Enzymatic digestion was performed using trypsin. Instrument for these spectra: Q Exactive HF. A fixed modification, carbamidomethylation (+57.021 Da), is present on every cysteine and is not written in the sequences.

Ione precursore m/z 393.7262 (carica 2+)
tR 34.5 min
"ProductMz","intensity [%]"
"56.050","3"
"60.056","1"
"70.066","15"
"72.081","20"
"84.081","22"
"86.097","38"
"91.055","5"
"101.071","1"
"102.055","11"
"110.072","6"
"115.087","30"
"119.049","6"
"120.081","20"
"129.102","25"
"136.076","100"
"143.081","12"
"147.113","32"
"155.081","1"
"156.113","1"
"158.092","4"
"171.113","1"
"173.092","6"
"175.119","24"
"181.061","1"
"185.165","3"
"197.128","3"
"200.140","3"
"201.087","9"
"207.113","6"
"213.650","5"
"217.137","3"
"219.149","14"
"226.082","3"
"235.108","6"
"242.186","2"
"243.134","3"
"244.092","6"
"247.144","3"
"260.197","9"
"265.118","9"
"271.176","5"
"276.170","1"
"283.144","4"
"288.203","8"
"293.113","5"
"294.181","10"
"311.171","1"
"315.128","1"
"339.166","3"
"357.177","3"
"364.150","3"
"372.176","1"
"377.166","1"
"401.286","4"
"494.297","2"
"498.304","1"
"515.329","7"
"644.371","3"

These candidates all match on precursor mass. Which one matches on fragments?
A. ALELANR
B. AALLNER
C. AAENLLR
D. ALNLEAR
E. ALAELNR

Answer: C
Compare the matched b and y ions: 1 for A, 3 for B, 6 for C, 1 for D and 1 for E.

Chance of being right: 99%
Fragment matches: 86.097 = immonium L/I; 115.087 = a2; 175.119 = y1; 143.081 = b2; 102.055 = immonium E; 288.203 = y2; 515.329 = y4; 271.176 = y2-NH3; 158.092 = y1-NH3; 401.286 = y3; 644.371 = y5; 357.177 = ENL internal; 339.166 = ENL-H2O internal; 315.128 = AEN internal; 498.304 = y4-NH3